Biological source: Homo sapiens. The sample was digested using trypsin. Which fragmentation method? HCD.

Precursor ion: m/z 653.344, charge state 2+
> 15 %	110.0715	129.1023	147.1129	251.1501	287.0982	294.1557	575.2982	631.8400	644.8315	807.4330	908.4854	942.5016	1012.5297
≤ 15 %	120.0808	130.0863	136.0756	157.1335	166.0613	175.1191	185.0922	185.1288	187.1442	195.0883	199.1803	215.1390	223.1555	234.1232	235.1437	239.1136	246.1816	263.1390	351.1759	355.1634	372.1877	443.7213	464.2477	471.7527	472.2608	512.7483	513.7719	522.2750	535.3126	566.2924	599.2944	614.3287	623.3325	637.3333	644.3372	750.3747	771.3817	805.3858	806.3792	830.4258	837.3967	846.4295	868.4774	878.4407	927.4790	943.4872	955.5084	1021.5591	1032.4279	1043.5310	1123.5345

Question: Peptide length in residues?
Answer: 12 amino acid residues.

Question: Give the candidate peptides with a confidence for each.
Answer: [Carbamyl]-IHGSSFVTSTVK
Confidence: very high

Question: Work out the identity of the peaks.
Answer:
* 147.11 = y1
* 246.18 = y2
* 535.31 = y5
* 868.48 = y8
* 955.51 = y9
* 1012.53 = y10
* 575.30 = y11(2+)
* 294.16 = b2
* 351.18 = b3
* 771.38 = b7
* 130.09 = y1-NH3
* 566.29 = y11-H2O(2+)
* 129.10 = a1
* 644.34 = precursor-H2O(2+)
* 644.83 = precursor-NH3(2+)
* 195.09 = internal HG
* 110.07 = Imm-H
* 120.08 = Imm-F
Further peaks fit a co-eluting peptide: DGNITGIQQFSK, 2+, precursor 654.33. Ions: b3 287.10, y5 637.33, y7 807.43, y8 908.49